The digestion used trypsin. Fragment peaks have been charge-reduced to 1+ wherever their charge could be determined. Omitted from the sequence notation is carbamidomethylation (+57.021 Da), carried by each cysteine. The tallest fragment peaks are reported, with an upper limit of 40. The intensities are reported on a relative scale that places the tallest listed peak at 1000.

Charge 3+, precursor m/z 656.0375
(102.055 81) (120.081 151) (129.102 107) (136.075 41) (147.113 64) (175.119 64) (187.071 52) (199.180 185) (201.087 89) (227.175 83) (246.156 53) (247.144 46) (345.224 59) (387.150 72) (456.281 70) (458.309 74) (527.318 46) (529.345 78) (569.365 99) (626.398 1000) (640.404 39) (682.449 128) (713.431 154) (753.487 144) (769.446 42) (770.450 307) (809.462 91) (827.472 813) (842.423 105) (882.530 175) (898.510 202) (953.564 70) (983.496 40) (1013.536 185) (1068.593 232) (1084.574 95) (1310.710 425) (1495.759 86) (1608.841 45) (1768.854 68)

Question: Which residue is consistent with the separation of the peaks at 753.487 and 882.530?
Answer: It works out to 129.043, which fits glutamate (E) (residue mass 129.043).

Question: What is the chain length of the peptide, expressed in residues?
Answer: Length: 20 residues.

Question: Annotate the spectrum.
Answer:
ion	m/z
imm. E	102.055
y(1)	175.119
int. AD	187.071
a(2)	199.180
int. AE	201.087
b(2)	227.175
y(2)	246.156
y(3)	345.224
int. AEAD	387.150
int. IKDV	456.281
y(4)	458.309
y(5)	529.345
b(5)	569.365
y(6)	626.398
b(6)	682.449
y(7)	713.431
b(7)	753.487
y(8)	770.450
y(9)-H2O	809.462
y(9)	827.472
b(8)	882.530
y(10)	898.510
b(9)	953.564
y(11)	1013.536
b(10)	1068.593
y(12)	1084.574

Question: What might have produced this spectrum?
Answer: LIKDVIAEADAGGSPALVAR
Estimated probability: 0.99

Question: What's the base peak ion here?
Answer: The peak at m/z 626.398 is assigned to y(6), which represents the last 6 residues (PALVAR), charge 1+.

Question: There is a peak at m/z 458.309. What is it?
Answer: What appears at m/z 458.309 is y(4), namely the last 4 residues (LVAR), charge 1+.

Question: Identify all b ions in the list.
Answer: b2, b5, b6, b7, b8, b9 and b10.

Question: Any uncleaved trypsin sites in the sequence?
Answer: 1, after K3.